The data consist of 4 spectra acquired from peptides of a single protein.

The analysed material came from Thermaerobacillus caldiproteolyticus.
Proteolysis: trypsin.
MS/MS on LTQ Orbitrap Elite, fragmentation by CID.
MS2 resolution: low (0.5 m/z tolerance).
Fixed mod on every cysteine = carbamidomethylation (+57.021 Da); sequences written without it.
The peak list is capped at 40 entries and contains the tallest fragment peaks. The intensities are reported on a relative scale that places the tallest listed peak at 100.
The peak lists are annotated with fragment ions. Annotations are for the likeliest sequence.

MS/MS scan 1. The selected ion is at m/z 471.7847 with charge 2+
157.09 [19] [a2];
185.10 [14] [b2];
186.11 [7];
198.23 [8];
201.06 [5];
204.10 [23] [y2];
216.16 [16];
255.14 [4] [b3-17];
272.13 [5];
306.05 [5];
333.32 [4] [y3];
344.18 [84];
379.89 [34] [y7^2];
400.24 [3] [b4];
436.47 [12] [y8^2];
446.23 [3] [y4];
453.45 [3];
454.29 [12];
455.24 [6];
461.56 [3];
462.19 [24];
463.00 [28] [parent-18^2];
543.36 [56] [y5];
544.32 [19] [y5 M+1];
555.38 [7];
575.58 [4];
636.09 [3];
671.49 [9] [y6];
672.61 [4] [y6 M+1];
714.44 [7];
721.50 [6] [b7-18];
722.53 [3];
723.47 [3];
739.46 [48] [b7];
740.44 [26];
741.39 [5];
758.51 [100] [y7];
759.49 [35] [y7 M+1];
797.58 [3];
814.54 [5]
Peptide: AISKPIEGK
Confidence: 99%

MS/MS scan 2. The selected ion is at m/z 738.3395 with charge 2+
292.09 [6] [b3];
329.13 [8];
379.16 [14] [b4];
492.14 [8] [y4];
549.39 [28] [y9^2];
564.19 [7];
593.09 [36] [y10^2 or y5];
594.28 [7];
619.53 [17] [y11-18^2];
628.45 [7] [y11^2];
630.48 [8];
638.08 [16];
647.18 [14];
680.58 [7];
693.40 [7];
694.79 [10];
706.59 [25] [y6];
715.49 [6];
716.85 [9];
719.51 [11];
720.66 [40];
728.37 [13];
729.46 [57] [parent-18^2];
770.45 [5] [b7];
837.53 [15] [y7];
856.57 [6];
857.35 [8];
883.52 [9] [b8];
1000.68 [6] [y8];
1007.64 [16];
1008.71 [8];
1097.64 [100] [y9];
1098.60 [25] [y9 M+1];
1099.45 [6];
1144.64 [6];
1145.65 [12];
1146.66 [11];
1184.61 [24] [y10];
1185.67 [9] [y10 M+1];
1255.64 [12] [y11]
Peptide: GYASPYMITDTEK
Confidence: 99%

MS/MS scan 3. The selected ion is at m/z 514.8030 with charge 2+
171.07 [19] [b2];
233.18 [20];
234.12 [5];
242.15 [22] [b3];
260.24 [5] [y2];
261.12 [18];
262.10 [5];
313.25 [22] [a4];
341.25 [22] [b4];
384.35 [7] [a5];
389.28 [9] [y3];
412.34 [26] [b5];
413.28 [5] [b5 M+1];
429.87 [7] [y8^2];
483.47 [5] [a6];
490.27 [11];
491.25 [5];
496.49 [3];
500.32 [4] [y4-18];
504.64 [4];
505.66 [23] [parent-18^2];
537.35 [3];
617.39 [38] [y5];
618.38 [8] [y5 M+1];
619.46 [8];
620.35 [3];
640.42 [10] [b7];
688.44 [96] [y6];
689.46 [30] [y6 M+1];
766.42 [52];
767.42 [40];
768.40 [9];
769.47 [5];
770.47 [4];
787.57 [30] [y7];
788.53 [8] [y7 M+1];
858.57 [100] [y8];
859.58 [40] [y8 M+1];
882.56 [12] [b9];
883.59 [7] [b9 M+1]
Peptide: AVAVAVEELK
Confidence: 99%

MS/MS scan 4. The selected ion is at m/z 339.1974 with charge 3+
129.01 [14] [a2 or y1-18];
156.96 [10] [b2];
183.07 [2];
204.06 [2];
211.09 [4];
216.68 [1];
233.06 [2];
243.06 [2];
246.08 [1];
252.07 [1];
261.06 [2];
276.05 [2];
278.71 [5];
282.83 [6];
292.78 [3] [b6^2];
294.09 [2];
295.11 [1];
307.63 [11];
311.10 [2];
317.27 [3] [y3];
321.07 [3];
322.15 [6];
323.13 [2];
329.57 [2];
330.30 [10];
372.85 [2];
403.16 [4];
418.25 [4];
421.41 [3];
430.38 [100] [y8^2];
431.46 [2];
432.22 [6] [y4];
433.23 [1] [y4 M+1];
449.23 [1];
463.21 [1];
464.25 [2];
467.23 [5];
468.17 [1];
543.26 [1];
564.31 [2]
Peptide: GVDKLADAVK
Confidence: 99%

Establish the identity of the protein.
Chaperonin GroEL (groEL, A0A7V9ZA54).

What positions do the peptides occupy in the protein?
GVDKLADAVK (18-27), AVAVAVEELK (122-131), AISKPIEGK (132-140), GYASPYMITDTEK (196-208).

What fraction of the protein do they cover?
42 out of 540 residues (8%).